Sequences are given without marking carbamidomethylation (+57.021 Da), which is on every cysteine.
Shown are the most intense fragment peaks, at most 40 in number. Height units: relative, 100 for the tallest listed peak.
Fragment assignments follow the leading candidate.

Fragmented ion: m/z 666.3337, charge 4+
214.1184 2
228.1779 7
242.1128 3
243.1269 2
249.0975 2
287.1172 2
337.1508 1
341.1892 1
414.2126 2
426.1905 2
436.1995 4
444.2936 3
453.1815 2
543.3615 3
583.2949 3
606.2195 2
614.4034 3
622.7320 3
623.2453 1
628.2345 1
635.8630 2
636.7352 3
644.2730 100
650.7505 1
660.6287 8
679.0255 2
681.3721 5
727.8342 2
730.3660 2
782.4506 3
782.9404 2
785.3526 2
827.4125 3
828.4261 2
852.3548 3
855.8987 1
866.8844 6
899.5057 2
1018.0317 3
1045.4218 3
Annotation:
  214.1184 a2
  242.1128 b2
  444.2936 y4
  543.3615 y5
  614.4034 y6
  635.8630 y12++
  679.0255 y18+++
  782.4506 y14++
  785.3526 b14-NH3++
  1018.0317 y18++
Best candidate: [+26.0157]-SQNSNAPDCVHRPPEGYLAVAVVR
Confidence: 35%
Measured neutral mass: 2661.306 Da

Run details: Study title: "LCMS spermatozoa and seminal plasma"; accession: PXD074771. Sample from Equus caballus. Conditions of this sample: material: spermatozoa (semen pellet). Proteolysis: trypsin. The mass spectrometer used was Q Exactive HF, with HCD as the fragmentation method.